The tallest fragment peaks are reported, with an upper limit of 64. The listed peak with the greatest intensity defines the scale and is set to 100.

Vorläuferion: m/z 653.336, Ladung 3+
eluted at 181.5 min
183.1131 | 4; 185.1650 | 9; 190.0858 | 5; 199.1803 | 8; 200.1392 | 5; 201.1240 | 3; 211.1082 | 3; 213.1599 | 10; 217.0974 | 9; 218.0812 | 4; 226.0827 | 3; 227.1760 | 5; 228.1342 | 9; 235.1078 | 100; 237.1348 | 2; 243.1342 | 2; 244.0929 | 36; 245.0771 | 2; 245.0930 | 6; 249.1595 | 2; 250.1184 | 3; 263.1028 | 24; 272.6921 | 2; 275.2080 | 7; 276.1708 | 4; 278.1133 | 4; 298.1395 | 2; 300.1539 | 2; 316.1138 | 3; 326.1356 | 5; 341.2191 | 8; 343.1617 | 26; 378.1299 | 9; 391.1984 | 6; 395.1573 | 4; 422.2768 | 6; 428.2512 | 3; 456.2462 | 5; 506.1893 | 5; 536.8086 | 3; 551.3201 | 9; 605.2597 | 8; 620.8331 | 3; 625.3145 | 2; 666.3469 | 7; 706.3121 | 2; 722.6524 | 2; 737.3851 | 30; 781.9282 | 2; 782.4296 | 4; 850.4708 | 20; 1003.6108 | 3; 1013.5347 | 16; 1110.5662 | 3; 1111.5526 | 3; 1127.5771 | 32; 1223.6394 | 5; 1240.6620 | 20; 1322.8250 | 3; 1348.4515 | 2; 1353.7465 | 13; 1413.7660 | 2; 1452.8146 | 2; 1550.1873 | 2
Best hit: DFDQVIINYLADEFKK
Assignment confidence: almost certain, 99%
Modifications: none | Formula: C91H136N20O28 | Intensity explained: 86% | Protein match: Chaperone protein DnaK (dnaK, Q8KEP3) | Residues: 224-239
Peak labels:
  185.1650 int VI-CO
  199.1803 int II-CO
  200.1392 int QV-CO
  213.1599 int VI
  227.1760 int II
  228.1342 int QV
  235.1078 a2
  244.0929 int DQ
  245.0771 int DE
  245.0930 b2-H2O
  250.1184 int NY-CO
  263.1028 b2
  275.2080 y2
  276.1708 int FK
  278.1133 int NY
  300.1539 int LAD
  316.1138 int ADE
  341.2191 int QVI
  343.1617 int DQV
  378.1299 b3
  391.1984 int INY
  422.2768 y3
  456.2462 int DQVI
  506.1893 b4
  551.3201 y4
  605.2597 b5
  620.8331 y10++
  666.3469 y5
  737.3851 y6
  781.9282 y13-H2O++
  782.4296 y13-NH3++
  850.4708 y7
  1013.5347 y8
  1127.5771 y9
  1223.6394 y10-NH3
  1240.6620 y10
  1353.7465 y11
  1452.8146 y12

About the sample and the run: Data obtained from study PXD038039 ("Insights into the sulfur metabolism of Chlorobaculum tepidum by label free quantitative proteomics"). The origin of the sample is Chlorobaculum tepidum TLS. Protein digestion was performed with trypsin. Fragmentation mode: HCD.